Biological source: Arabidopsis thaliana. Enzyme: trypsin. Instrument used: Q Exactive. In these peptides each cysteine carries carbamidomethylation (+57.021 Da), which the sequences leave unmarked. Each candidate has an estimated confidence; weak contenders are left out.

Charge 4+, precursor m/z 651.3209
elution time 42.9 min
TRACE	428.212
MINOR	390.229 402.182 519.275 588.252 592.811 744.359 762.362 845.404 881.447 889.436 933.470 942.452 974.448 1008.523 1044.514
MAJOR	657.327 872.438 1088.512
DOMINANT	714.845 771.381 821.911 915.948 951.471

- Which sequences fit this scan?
  1. GELQCIASTTLDEFRSQFEKDK 99%

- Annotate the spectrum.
  390.229 → y3
402.182 → LQC internal
428.212 → b4
519.275 → y4
588.252 → b5
592.811 → y9++
657.327 → y10++
714.845 → y11++
771.381 → y12++
821.911 → y13++
872.438 → y14++
881.447 → y7
915.948 → y15++
942.452 → b9-H2O
951.471 → y16++

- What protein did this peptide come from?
  Chaperone protein ClpD, chloroplastic (CLPD, P42762), residues 420 to 441 (not unique: other genes encoding it, 2).